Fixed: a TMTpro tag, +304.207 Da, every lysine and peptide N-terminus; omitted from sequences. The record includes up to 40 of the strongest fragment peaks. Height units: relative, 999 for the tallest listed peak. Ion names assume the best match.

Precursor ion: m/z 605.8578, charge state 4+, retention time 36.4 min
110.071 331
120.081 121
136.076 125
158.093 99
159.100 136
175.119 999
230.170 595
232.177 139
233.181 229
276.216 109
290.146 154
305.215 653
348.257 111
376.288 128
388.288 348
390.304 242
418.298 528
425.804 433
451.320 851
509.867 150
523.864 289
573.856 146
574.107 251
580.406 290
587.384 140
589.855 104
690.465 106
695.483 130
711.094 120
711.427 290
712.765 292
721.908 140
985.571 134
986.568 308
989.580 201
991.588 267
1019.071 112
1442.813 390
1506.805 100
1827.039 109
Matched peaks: y1 +R = 175.119; y2 +D = 290.146; b1 +I = 418.298; b2²⁺ +K = 425.804; b4²⁺ +PV = 523.864; b5²⁺ +L = 580.406; b10³⁺ = 711.094; y1-NH3 = 158.093; y10-CH4SO = 1506.805; a1 = 390.304; precursor-CH4SO⁴⁺ = 589.855; tag ion = 305.215; b10³⁺ 13C = 711.427
ID: IKPVLM[Oxidation]M[Oxidation]NKMDR, probability 60% or IKPVLMM[Oxidation]NKM[Oxidation]DR, probability 20% or IKPVLM[Oxidation]MNKM[Oxidation]DR, probability 15%
Positional isomers that this scan does not fully resolve.
Species: Homo sapiens
Measured neutral mass: 2419.402 Da

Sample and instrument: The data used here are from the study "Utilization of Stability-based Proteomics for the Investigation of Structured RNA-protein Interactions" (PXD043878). Organism(s): Homo sapiens. Conditions of this sample: strain: LNCaP; material: nuclear lysate. Cleavage enzyme: trypsin. For these measurements the instrument was Orbitrap Exploris 480 and fragmentation was done by HCD.